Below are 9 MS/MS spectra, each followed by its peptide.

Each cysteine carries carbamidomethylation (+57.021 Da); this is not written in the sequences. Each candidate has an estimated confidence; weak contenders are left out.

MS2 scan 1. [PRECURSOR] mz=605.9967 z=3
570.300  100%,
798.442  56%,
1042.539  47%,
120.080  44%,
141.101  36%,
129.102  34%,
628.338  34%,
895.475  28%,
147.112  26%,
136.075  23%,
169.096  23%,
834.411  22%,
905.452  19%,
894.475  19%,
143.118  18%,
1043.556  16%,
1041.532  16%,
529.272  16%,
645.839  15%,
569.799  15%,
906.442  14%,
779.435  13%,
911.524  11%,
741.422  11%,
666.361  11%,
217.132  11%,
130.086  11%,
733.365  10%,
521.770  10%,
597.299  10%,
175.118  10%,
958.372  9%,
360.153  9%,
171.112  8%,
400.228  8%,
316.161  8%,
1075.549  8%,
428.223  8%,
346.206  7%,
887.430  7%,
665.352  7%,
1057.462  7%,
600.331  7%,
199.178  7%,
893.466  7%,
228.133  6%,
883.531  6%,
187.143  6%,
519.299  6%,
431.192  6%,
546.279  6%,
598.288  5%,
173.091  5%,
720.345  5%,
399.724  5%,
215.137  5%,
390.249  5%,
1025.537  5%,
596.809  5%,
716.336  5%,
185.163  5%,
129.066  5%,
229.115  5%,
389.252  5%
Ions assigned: 147.11 y1 | 346.21 y3 | 733.37 y6 | 834.41 y7 | 905.45 y8 | 1075.55 y10 | 428.22 b4 | 529.27 b5 | 628.34 b6 | 741.42 b7 | 798.44 b8 | 399.72 b8(2+) | 911.52 b9 | 129.10 y1-18 | 130.09 y1-17 | 716.34 y6-17 | 887.43 y8-18 | 120.08 b2-17(2+) | 400.23 a4 | 883.53 a9
Interpretation: RVGDTVLGIATQCVQAK [99%]

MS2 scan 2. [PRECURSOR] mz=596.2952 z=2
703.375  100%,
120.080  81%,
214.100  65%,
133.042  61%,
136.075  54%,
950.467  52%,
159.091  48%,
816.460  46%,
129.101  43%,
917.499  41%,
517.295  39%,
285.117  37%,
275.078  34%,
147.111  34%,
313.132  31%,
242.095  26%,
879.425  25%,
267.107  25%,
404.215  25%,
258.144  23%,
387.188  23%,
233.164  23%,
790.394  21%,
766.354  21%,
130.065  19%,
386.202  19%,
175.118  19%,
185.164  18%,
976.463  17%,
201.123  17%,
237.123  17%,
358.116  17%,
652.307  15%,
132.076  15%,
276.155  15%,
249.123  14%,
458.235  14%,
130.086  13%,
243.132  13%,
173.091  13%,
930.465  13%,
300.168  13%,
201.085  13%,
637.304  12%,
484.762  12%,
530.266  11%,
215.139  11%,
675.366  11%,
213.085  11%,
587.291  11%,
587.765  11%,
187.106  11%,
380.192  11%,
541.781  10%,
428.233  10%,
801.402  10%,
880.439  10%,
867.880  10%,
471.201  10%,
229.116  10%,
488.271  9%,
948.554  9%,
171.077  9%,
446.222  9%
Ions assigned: 147.11 y1 | 276.16 y2 | 404.22 y3 | 517.30 y4 | 703.38 y5 | 816.46 y6 | 917.50 y7 | 275.08 b3 | 129.10 y1-18 | 130.09 y1-17 | 258.14 y2-18 | 386.20 y3-18 | 387.19 y3-17 | 530.27 y8-18(2+) | 358.12 b4-18 | 471.20 b5-18 | 587.29 parent-18(2+) | 133.04 imm C(cam) | 159.09 imm W
Interpretation: GGCTIWLQEK [99%]

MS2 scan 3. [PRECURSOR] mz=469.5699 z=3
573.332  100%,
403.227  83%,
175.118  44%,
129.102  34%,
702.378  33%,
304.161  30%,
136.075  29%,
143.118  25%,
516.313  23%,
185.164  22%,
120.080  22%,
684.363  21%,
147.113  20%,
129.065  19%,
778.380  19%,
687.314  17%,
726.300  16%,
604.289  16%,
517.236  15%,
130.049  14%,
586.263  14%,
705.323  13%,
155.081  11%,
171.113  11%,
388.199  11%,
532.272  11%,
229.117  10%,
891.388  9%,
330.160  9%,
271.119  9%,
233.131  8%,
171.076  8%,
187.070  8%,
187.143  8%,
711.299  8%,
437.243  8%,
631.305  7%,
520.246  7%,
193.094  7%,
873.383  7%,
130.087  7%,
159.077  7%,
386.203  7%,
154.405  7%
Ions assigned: 175.12 y1 | 304.16 y2 | 403.23 y3 | 516.31 y4 | 573.33 y5 | 702.38 y6 | 388.20 b3 | 517.24 b4 | 705.32 b6 | 891.39 b8 | 386.20 y3-17 | 684.36 y6-18 | 271.12 b2-18 | 586.26 b5-18 | 687.31 b6-18 | 873.38 b8-18 | 143.12 internal-GL-28 | 159.08 internal-EG-28 | 171.11 internal-GL | 187.07 internal-EG | 229.12 internal-VE
Interpretation: KCVESTEGLVER [99%]

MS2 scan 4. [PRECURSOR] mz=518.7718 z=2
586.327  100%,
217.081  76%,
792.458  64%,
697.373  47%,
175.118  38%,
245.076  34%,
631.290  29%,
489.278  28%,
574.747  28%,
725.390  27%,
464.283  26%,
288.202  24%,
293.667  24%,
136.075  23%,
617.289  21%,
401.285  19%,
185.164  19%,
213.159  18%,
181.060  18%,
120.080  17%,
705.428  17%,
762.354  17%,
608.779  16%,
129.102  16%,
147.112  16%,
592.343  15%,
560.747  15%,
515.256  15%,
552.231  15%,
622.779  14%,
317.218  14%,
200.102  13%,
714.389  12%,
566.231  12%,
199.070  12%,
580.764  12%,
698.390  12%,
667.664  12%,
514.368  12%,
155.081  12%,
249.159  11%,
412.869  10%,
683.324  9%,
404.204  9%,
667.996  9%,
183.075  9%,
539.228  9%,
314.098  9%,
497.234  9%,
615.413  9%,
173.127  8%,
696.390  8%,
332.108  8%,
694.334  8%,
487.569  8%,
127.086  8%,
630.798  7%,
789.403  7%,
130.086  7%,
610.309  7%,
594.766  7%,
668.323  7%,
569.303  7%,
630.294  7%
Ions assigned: 147.11 y1 | 317.22 y3 | 464.28 y4 | 592.34 y5 | 705.43 y6 | 792.46 y7 | 245.08 b2 | 332.11 b3 | 129.10 y1-18 | 130.09 y1-17 | 314.10 b3-18 | 217.08 a2 | 120.08 imm F
Interpretation: DESLQFGLK [90%]

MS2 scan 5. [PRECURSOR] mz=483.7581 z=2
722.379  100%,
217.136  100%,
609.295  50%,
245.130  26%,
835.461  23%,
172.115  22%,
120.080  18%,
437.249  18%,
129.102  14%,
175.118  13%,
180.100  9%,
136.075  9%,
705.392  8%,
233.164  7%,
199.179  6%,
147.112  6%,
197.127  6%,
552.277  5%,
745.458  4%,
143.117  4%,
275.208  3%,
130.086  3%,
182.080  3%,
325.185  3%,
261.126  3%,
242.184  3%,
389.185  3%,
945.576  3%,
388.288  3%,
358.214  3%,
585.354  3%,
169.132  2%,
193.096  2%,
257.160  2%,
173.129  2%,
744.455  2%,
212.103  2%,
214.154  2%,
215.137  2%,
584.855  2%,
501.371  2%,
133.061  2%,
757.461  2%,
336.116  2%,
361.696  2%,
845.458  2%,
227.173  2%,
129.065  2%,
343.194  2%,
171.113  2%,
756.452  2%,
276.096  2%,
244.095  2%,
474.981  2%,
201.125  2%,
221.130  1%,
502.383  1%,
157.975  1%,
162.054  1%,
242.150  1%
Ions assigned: 175.12 y1 | 437.25 y3 | 552.28 y4 | 609.30 y5 | 722.38 y6 | 361.70 y6(2+) | 835.46 y7 | 245.13 b2 | 358.21 b3 | 257.16 y2-17 | 217.14 a2 | 143.12 internal-LG-28 | 171.11 internal-LG | 199.18 internal-LL-28 | 227.17 internal-LL | 336.12 internal-GDY | 136.08 imm Y
Interpretation: MLLGDYVR [99%]

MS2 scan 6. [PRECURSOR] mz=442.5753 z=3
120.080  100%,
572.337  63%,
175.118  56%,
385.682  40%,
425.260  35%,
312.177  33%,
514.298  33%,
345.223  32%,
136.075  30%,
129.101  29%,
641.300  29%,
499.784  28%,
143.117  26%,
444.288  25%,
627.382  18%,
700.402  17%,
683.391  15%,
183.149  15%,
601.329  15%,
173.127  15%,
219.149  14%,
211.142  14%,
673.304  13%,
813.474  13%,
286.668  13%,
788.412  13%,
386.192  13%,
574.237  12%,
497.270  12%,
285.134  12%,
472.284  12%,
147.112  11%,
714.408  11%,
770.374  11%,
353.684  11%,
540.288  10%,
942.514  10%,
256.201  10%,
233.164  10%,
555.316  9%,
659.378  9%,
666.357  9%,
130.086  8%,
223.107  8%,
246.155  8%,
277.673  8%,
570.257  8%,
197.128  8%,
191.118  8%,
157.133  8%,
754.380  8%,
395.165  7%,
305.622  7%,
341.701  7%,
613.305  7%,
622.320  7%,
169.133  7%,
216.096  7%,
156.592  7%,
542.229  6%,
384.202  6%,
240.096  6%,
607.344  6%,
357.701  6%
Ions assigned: 175.12 y1 | 312.18 y2 | 156.59 y2(2+) | 425.26 y3 | 572.34 y4 | 286.67 y4(2+) | 813.47 y7 | 942.51 y8 | 540.29 y9(2+) | 384.20 b3 | 570.26 b5 | 641.30 b6 | 754.38 b7 | 219.15 a2 | 613.31 a6 | 395.17 internal-HEGA | 120.08 imm F
Interpretation: VFHEGAIFIHR [99%]

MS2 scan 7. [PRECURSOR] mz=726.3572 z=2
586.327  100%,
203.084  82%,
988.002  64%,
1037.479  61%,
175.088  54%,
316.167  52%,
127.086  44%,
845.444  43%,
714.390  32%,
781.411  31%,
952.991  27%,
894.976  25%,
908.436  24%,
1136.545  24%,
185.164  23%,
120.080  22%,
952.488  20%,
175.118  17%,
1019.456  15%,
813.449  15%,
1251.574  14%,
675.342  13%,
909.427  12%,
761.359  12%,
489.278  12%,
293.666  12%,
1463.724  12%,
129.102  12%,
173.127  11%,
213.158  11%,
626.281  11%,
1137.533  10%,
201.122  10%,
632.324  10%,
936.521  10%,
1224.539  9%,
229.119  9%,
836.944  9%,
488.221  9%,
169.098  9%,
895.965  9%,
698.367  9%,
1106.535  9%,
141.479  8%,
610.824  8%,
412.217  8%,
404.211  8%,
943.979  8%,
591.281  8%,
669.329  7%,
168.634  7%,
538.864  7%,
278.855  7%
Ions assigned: 404.21 y4 | 632.32 y6 | 761.36 y7 | 908.44 y8 | 1037.48 y9 | 1136.55 y10 | 203.08 b2 | 316.17 b3 | 129.10 y1-18 | 201.12 y2-17 | 1019.46 y9-18 | 175.09 a2 | 120.08 imm F
Interpretation: MALVEFEDIEGAK [99%]

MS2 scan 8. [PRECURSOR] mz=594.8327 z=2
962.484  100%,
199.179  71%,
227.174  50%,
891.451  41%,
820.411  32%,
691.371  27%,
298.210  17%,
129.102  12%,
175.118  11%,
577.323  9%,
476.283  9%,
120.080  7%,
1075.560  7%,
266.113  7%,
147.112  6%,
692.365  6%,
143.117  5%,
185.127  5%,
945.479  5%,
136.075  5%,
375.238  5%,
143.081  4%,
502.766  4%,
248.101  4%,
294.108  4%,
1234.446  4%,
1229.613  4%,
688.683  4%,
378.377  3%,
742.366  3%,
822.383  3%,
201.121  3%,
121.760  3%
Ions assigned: 175.12 y1 | 375.24 y3 | 476.28 y4 | 577.32 y5 | 691.37 y6 | 820.41 y7 | 891.45 y8 | 962.48 y9 | 1075.56 y10 | 227.17 b2 | 298.21 b3 | 199.18 a2 | 143.08 internal-AA | 185.13 internal-LA | 201.12 internal-SI
Interpretation: LLAAENTTSIR [99%]

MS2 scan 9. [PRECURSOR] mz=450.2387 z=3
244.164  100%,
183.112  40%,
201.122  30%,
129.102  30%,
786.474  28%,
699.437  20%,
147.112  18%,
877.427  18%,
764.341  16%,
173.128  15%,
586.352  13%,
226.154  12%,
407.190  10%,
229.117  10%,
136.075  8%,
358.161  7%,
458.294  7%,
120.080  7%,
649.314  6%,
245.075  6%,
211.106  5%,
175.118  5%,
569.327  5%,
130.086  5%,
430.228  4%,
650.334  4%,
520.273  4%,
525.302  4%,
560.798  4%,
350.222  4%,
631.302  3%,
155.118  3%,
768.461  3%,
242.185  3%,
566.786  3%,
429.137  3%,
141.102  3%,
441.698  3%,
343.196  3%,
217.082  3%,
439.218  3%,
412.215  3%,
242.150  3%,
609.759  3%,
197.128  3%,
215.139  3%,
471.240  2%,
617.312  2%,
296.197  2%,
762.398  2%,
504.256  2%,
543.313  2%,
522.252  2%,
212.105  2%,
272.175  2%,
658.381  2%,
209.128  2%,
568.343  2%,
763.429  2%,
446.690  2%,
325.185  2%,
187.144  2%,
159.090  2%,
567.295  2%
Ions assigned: 147.11 y1 | 244.16 y2 | 522.25 y4 | 763.43 y6 | 504.26 y8(2+) | 560.80 y9(2+) | 229.12 b2 | 129.10 y1-18 | 130.09 y1-17 | 226.15 y2-18 | 211.11 b2-18 | 439.22 b4-18 | 201.12 a2 | 358.16 internal-LDE | 407.19 internal-KYD | 471.24 internal-LDEL | 520.27 internal-LKYD | 136.08 imm Y
Interpretation: EVLDELKYDPK [99%]

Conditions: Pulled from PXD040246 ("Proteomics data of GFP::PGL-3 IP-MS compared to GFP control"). The analysed material came from Caenorhabditis elegans. Sample details: material: embryos; treatment: heat stress (26 °C); extract: GFP-Trap immunoprecipitation. Enzyme used for proteolysis: trypsin. Measured on Orbitrap Exploris 480 (HCD).